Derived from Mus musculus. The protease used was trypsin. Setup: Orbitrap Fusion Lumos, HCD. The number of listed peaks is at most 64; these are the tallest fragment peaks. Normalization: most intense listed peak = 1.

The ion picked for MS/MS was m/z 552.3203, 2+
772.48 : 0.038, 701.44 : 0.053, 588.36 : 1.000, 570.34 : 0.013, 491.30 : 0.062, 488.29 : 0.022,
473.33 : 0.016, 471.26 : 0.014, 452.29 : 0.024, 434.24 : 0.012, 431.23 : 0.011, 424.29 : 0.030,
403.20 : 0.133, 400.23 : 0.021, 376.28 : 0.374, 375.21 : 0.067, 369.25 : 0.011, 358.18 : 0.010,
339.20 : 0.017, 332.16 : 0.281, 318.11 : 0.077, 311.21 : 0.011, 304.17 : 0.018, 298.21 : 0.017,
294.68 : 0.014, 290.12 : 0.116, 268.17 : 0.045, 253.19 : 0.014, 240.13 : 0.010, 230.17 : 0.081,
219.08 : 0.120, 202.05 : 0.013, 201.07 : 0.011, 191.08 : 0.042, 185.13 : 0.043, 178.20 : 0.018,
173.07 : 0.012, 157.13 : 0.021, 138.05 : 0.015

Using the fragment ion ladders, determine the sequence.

With m/z 552.3203 and charge 2+, the precursor has a neutral mass of 1102.626 Da.

Start at 19.018 (water plus a proton) and follow the y series from the C-terminus:
y1 376.28: +357.26 = K(+229.16)
y2 491.30: +115.02 = D
y3 588.36: +97.06 = P
y4 701.44: +113.08 = L/I
y5 772.48: +71.04 = A
Subtract the last y ion from the whole peptide (MH+): 331.15 = an unresolved gap

Start at 1.007 (a proton) and follow the b series from the N-terminus:
b2 185.13: +184.12 = possibly A + L/I (order not shown)
b3 332.16: +147.03 = M(+15.99)
b4 403.20: +71.04 = A

Sequence with mass gaps: [184.12 Da]M(ox)ALPDK(tmt). Mass does not tell L from I, so L stands for either.

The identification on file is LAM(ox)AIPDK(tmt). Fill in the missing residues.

The gap of 184.12 is LA, calculated 184.121.
Calculated mass 1102.626 Da; observed 1102.626 Da.

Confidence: firm
Peak identities: [(376.28, "y1"), (491.30, "y2"), (588.36, "y3"), (701.44, "y4"), (772.48, "y5"), (185.13, "b2"), (332.16, "b3"), (403.20, "b4"), (570.34, "y3-H2O"), (268.17, "b3-CH4SO"), (339.20, "b4-CH4SO"), (452.29, "b5-CH4SO"), (157.13, "a2"), (304.17, "a3"), (375.21, "a4"), (191.08, "internal-AM(ox)-CO"), (219.08, "internal-AM(ox)"), (290.12, "internal-AM(ox)A"), (230.17, "whole tag")]